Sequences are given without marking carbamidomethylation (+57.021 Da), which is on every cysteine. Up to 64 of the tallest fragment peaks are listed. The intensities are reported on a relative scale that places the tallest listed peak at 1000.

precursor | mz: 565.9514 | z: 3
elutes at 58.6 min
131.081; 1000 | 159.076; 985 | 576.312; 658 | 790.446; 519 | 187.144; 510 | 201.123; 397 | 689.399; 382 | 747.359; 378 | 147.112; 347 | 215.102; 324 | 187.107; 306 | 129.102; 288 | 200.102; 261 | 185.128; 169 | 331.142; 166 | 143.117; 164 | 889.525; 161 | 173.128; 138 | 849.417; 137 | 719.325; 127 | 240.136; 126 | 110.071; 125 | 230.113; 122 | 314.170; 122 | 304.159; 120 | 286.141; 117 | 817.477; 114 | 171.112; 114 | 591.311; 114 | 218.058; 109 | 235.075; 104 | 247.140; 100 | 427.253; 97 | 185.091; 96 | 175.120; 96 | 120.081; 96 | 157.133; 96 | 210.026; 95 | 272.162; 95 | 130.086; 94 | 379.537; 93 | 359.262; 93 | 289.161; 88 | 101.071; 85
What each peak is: 147.11 -> y(1) | 359.26 -> y(3) | 576.31 -> y(5) | 689.40 -> y(6) | 790.45 -> y(7) | 159.08 -> b(2) | 230.11 -> b(3) | 129.10 -> y(1)-H2O | 130.09 -> y(1)-NH3 | 131.08 -> a(2) | 143.12 -> internal LG-CO | 171.11 -> internal LG | 173.13 -> internal VT-CO | 200.10 -> internal AQ | 201.12 -> internal VT | 218.06 -> internal GC | 235.08 -> internal SM(ox) | 272.16 -> internal TLG | 331.14 -> internal LGC | 101.07 -> Q immonium
Call: SAAQTNSM(ox)VTLGCLVK, 99%
Mods: oxidation on M8
Formula: C69H122N20O25S2
Mass error: -0.5 ppm
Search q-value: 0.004

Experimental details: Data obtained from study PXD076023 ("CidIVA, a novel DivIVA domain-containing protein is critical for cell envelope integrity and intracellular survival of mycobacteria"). Sample conditions: organism: Mycobacterium smegmatis; material: cell lysate immunoprecipitate; treatment: anti-FLAG pull-down; time: 12 h growth. Digestion protease: trypsin. Acquisition: HCD on orbitrap.